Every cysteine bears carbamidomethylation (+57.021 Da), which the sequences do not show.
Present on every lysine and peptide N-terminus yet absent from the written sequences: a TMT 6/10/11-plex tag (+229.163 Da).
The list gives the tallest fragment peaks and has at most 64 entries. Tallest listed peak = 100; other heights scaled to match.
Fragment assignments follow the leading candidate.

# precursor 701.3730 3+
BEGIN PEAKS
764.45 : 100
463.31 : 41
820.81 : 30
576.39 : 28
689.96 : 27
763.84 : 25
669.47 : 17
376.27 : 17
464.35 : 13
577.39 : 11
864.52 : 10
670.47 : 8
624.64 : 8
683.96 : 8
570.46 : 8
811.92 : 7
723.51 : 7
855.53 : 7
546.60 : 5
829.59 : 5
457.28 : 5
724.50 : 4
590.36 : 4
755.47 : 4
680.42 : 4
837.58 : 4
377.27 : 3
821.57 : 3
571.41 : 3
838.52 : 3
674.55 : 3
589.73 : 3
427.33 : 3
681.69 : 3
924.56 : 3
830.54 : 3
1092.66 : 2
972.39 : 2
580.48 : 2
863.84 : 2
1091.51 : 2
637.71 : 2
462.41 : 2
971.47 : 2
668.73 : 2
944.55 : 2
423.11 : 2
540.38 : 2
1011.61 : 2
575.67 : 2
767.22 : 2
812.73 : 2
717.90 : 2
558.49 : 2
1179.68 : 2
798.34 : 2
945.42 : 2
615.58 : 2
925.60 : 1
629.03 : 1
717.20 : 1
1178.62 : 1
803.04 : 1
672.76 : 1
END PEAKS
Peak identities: y1 +K = 376.27 | y2 +S = 463.31 | y3 +L = 576.39 | y4 +F = 723.51 | y5 +N = 837.58 | y6 +S = 924.56 | y7 +S = 1011.61 | b3 +GAV = 457.28 | b4 +L = 570.46 | b5 +V = 669.47 | b6 +C = 829.59 | b7 +D = 944.55 | b8 +M(ox) = 1091.51 | b9 +S = 1178.62 | b12 2+ +SNF = 763.84 | b13 2+ +L = 820.81 | y1 13C = 377.27 | y2 13C = 464.35 | b4 13C = 571.41 | y3 13C = 577.39 | b5 13C = 670.47 | y4 13C = 724.50 | b6 13C = 830.54 | y6 13C = 925.60
Assignment: GAVLVCDM(ox)SSNFLSK [very strong, 99%]
Chemical formula: C85[13C]8H154N20[15N]2O28S2; Theoretical neutral mass: 2101.0953 Da; Precursor mass error: +0.9 ppm; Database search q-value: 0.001; Order not shown by the fragments: G1-V3

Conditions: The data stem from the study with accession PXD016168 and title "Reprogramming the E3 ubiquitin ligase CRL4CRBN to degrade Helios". The sample material stems from Homo sapiens. Recorded for this sample: run type: fraction series; strain: Jurkat; material: cells; health: T-cell acute lymphoblastic leukemia cell line; time: 4 hours; tmt channels: vehicle (DMSO) x3, ALV1 1 µM, ALV2 1 µM; fraction: 10. Protease for the digest: trypsin. Fragment spectra were generated by CID and measured on Orbitrap Fusion Lumos. MS2 resolution: low (0.5 m/z tolerance).